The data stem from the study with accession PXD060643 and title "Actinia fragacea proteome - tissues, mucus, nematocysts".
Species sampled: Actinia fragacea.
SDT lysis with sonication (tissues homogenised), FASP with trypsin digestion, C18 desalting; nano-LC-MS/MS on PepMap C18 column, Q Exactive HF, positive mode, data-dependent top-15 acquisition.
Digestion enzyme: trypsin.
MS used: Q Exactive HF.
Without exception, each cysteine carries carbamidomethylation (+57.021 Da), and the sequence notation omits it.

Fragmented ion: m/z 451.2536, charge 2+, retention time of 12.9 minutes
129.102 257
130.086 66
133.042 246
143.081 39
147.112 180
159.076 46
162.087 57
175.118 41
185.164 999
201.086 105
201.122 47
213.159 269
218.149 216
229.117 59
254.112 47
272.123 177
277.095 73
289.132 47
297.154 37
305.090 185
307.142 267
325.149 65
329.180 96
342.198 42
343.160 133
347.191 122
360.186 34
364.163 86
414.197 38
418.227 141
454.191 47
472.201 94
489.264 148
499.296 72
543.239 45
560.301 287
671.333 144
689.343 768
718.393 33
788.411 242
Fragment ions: y1 +K = 147.112; y2 +A = 218.149; y3 +E = 347.191; y4 +A = 418.227; y5 +A = 489.264; y6 +A = 560.301; y7 +E = 689.343; y8 +V = 788.411; b2 +IV = 213.159; b3 +E = 342.198; y1-H2O = 129.102; y1-NH3 = 130.086; y2-NH3 = 201.122; y3-H2O = 329.180; y7-H2O = 671.333; a2 = 185.164; int AA = 143.081; int EA = 201.086; int VE = 229.117; int EAA-H2O = 254.112; int EAA = 272.123; int EAAA = 343.160
Assignment: IVEAAAEAK (almost certain, 99%)
Mods: none; Calculated mass: 900.4916 Da; Bond coverage: 8 of 8; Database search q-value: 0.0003